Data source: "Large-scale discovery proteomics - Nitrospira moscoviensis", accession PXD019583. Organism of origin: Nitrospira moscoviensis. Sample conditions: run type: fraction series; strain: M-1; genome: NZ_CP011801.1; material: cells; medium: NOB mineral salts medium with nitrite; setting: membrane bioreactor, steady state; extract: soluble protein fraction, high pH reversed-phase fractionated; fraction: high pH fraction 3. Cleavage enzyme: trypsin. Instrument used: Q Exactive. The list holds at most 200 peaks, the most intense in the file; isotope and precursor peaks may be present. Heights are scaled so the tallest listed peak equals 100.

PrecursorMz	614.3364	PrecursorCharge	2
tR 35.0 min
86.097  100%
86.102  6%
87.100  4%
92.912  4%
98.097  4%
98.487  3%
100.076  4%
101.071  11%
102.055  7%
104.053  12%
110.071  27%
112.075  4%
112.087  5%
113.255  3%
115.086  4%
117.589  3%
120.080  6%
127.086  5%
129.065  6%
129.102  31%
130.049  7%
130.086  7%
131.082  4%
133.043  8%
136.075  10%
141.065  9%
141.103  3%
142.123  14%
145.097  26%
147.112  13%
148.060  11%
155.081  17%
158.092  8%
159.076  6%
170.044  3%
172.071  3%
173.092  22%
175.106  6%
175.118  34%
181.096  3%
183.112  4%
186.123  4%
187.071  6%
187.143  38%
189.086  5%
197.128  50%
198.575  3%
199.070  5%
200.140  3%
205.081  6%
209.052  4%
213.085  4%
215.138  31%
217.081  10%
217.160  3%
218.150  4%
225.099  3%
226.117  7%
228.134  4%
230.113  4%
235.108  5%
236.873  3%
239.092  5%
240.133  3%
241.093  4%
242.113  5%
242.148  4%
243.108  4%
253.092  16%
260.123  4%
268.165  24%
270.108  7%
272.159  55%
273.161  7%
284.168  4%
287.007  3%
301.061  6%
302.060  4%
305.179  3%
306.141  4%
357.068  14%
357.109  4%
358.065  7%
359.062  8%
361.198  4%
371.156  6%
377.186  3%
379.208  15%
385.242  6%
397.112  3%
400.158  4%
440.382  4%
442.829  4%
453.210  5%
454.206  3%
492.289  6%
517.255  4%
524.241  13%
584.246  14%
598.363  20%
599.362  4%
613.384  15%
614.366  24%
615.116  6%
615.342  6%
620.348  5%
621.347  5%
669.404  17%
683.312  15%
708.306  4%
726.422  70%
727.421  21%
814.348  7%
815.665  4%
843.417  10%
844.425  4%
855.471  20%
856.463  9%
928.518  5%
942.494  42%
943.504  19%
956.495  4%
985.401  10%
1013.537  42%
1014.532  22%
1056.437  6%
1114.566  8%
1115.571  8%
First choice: TAVIPNGIDTAR [0.90]
PTMs: none
Monoisotopic mass: 1226.6619 Da
Mass error: -3.0 ppm
Bonds covered: 4 of 11
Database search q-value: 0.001
Protein match: Putative Lipopolysaccharide core biosynthesis glycosyltransferase (NITMOv2_4396, A0A0K2GIK3)
Position in protein: 162-173
Organism: Nitrospira moscoviensis
Residues whose order the peaks leave open: T1-A2, P5-A11
Fragment annotation: 86.097 = Imm-L/I, 87.100 = Imm-L/I 13C, 112.087 = Imm-R-NH3, 145.097 = a2, 155.081 = b2-H2O, 158.092 = y1-NH3, 173.092 = b2, 175.118 = y1, 272.159 = b3, 273.161 = b3 13C, 385.242 = b4, 843.417 = y8, 844.425 = y8 13C